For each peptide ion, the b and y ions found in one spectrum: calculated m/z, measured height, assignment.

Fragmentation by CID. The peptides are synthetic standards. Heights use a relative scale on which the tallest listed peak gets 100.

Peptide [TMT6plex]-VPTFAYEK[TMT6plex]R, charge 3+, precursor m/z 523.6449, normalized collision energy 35
1240.689|1 y8
1037.551|16 b7
908.508|3 b6
895.520|1 y5
824.483|1 y4
745.445|17 b5
697.908|37 b8(2+)
674.407|12 b4
661.419|2 y3
620.848|100 y8(2+)
572.322|1 y7(2+)
532.377|5 y2
527.339|5 b3
448.264|2 y5(2+)
412.745|4 y4(2+)
331.213|2 y3(2+)
329.239|35 b1
266.692|68 y2(2+)
175.119|7 y1

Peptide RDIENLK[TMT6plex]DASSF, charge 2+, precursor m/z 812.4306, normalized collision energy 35
1467.753|8 y11
1352.726|4 y10
1110.599|7 y8
996.556|2 y7
883.472|3 y6
741.389|2 b6
734.380|3 y11(2+)
729.891|18 b11(2+)
686.375|8 b10(2+)
642.859|7 b9(2+)
628.305|2 b5
620.325|1 y9(2+)
607.341|100 b8(2+)
549.827|6 b7(2+)
526.214|1 y5
514.262|6 b4
442.240|1 y6(2+)
272.135|2 b2

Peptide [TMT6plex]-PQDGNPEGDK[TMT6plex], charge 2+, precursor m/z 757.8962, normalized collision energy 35
1139.517|45 b9
1060.511|6 y8
1024.490|2 b8
967.468|17 b7
945.484|90 y7
888.462|2 y6
838.426|1 b6
774.419|25 y5
741.373|29 b5
677.367|4 y4
627.330|5 b4
570.308|100 b3
548.324|21 y3
530.759|1 y8(2+)
491.303|2 y2
473.246|6 y7(2+)
455.282|6 b2
376.276|40 y1

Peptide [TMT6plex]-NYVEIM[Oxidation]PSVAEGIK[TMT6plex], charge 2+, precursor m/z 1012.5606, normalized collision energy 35
1680.908|2 y13
1648.845|9 b13
1535.761|2 b12
1517.845|9 y12
1478.740|9 b11
1418.776|17 y11
1349.697|4 b10
1289.734|15 y10
1278.660|8 b9
1179.592|3 b8
1176.650|29 y9
1092.560|1 b7
1029.614|100 y8
995.507|52 b6
932.561|20 y7
848.472|80 b5
845.529|8 y6
746.461|31 y5
735.387|66 b4
675.424|15 y4
606.345|36 b3
546.381|35 y3
507.276|27 b2
489.360|5 y2
376.276|22 y1
344.213|9 b1

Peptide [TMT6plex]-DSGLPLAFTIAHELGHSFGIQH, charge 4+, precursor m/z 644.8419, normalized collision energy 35
1261.607|1 y11
1131.625|1 b9
1124.548|2 y10
1030.577|4 b8
995.506|3 y9
988.526|10 b17(2+)
945.010|4 b16(2+)
939.487|12 y17(2+)
883.509|69 b7
882.422|32 y8
876.480|20 b15(2+)
847.969|73 b14(2+)
825.400|3 y7
812.472|17 b6
807.764|78 b21(3+)
791.427|12 b13(2+)
773.892|48 y14(2+)
765.077|18 b20(3+)
727.383|23 b19(3+)
726.906|4 b12(2+)
723.368|28 y13(2+)
715.713|1 y20(3+)
708.376|3 b18(3+)
699.387|4 b5
696.706|2 y19(3+)
688.341|14 y6
666.826|27 y12(2+)
659.353|13 b17(3+)
659.011|24 y18(3+)
631.307|26 y11(2+)
630.342|14 b16(3+)
626.660|5 y17(3+)
602.335|100 b4
601.309|11 y5
588.965|12 y16(3+)
565.286|14 y15(3+)
562.778|3 y10(2+)
516.264|5 y14(3+)
498.257|4 y9(2+)
489.251|10 b3
482.581|3 y13(3+)
454.241|6 y4
444.886|1 y12(3+)
441.714|2 y8(2+)
413.204|2 y7(2+)
284.135|1 y2

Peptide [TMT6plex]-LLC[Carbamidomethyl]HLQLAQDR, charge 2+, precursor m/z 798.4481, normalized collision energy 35
1421.777|100 b10
1253.642|67 y10
1140.558|67 y9
994.571|33 b6
980.527|67 y8
866.512|67 b5
843.468|33 y7
753.428|67 b4
730.384|67 y6
616.369|33 b3
589.849|33 b8(2+)
497.789|33 b6(2+)
456.338|33 b2
343.254|33 b1

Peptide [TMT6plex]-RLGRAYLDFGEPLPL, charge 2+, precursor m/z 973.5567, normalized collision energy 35
1604.875|1 b12
1560.842|1 y14
1507.822|1 b11
1447.758|2 y13
1174.689|21 b8
1059.662|2 b7
946.578|3 b6
908.009|100 b14(2+)
887.451|4 y8
859.483|15 b13(2+)
802.941|6 b12(2+)
780.925|1 y14(2+)
772.424|9 y7
754.415|23 b11(2+)
712.478|2 b4
689.893|4 b10(2+)
587.848|29 b8(2+)
556.377|2 b3
530.335|4 b7(2+)
499.355|1 b2
439.292|2 y4
386.271|2 b1

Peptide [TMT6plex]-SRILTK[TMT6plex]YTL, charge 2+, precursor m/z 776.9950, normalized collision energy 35
1320.840|2 b7
1236.788|3 y8
1080.687|35 y7
967.603|25 y6
854.518|18 y5
800.519|5 b5
753.471|37 y4
711.448|93 b8(2+)
699.471|55 b4
660.924|100 b7(2+)
618.898|7 y8(2+)
586.387|10 b3
579.392|40 b6(2+)
540.847|2 y7(2+)
473.303|18 b2
317.202|5 b1

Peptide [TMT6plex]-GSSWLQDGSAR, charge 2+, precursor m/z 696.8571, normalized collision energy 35
1218.595|9 b10
1147.558|6 b9
1106.522|4 y10
1060.526|3 b8
1019.490|4 y9
1003.505|100 b7
932.458|6 y8
888.478|13 b6
760.419|13 b5
746.379|6 y7
647.335|12 b4
633.295|3 y6
505.237|3 y5
461.256|5 b3
390.210|71 y4
374.224|3 b2
373.693|5 y7(2+)
287.192|2 b1
246.156|1 y2

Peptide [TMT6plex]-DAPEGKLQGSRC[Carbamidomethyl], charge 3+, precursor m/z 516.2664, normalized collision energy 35
940.530|2 b7
905.462|2 y8
827.446|33 b6
720.346|68 y6
699.351|53 b5
684.875|16 b11(2+)
642.330|100 b4
607.262|97 y5
601.801|36 y11(2+)
566.282|11 y10(2+)
563.309|7 b9(2+)
534.798|10 b8(2+)
479.203|88 y4
470.769|50 b7(2+)
453.235|95 y8(2+)
424.724|10 y7(2+)
422.182|7 y3
416.234|29 b2
414.227|7 b6(2+)
360.677|12 y6(2+)
345.197|29 b1
335.150|5 y2
304.134|2 y5(2+)
179.048|11 y1

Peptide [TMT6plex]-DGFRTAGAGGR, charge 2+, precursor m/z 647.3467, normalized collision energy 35
1119.574|3 b10
949.496|7 y10
705.388|2 b4
589.305|6 y7
560.291|13 b10(2+)
488.258|2 y6
475.252|100 y10(2+)
417.220|2 y5
345.197|8 b1

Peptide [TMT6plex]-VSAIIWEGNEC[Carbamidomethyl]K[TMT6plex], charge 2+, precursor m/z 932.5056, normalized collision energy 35
1535.773|28 y11
1488.735|4 b11
1448.740|10 y10
1377.703|19 y9
1328.705|12 b10
1264.619|68 y8
1199.662|6 b9
1151.535|100 y7
1085.619|5 b8
1028.598|42 b7
965.456|39 y6
899.555|23 b6
836.413|81 y5
779.392|11 y4
713.476|79 b5
665.349|9 y3
600.392|89 b4
536.306|21 y2
487.308|55 b3
416.271|22 b2
376.276|8 y1
329.239|15 b1

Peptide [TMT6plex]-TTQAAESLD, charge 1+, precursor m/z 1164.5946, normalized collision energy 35
1031.557|32 b8
918.473|66 b7
834.384|11 y8
831.441|100 b6
733.336|2 y7
702.398|64 b5
631.361|75 b4
560.324|34 b3
432.266|5 b2

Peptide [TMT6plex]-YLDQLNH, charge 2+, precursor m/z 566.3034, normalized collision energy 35
976.530|100 b6
862.487|54 b5
749.403|33 b4
739.373|3 y6
626.289|2 y5
621.345|75 b3
511.262|19 y4
506.318|7 b2
393.234|6 b1
383.204|5 y3
270.120|17 y2